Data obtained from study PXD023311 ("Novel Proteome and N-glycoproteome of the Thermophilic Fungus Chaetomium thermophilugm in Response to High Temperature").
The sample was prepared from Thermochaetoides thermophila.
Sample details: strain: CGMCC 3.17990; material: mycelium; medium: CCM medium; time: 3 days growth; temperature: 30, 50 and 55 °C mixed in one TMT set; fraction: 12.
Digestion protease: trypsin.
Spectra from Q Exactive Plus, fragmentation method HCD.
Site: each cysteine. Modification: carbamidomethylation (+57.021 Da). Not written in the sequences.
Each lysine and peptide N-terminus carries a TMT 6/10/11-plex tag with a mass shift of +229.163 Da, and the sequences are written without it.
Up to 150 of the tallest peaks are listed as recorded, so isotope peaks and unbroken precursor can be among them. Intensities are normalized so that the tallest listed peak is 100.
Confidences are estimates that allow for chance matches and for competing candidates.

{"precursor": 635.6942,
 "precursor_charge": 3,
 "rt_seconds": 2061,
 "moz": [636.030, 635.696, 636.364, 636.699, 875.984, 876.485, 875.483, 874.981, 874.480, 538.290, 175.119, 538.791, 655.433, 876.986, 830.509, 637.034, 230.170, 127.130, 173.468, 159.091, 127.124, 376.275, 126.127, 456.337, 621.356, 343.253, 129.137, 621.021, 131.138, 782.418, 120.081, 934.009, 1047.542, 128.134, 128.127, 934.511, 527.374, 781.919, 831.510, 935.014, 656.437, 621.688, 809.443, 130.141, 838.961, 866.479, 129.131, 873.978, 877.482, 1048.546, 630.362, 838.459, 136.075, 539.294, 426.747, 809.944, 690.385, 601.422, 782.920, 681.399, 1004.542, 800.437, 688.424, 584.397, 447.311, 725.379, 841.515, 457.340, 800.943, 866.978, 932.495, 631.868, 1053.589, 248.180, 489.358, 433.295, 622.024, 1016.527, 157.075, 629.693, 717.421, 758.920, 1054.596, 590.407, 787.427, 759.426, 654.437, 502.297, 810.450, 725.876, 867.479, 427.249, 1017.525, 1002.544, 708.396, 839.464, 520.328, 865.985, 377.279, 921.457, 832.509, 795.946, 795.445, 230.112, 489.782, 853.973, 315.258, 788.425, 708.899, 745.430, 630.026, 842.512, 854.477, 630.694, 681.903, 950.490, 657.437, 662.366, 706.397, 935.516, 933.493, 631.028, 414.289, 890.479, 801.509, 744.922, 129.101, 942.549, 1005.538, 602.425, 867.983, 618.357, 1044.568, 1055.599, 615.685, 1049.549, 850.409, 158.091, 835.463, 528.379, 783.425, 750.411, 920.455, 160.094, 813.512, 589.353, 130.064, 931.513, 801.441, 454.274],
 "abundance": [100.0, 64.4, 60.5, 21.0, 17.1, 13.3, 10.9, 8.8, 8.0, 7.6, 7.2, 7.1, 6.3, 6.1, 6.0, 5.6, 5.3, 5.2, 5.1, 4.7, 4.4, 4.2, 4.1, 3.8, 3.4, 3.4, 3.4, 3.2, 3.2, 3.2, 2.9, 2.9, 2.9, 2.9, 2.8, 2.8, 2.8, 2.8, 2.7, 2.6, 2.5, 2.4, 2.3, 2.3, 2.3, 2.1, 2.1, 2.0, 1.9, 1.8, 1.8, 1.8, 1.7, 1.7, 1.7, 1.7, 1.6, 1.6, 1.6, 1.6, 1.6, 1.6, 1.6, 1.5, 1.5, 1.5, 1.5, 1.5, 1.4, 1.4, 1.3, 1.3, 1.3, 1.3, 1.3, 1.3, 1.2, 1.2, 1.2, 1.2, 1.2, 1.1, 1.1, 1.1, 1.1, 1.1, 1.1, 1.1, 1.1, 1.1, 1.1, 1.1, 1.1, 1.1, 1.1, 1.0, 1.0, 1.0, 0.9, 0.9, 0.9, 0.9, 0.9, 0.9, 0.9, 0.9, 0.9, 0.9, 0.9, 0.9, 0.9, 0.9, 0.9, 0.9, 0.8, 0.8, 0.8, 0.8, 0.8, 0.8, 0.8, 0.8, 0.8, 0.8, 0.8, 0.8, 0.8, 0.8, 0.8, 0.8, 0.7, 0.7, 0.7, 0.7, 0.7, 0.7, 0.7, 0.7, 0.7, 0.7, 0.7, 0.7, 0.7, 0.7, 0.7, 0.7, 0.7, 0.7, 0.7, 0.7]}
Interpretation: no peptide assigned
Neutral mass: 1904.061 Da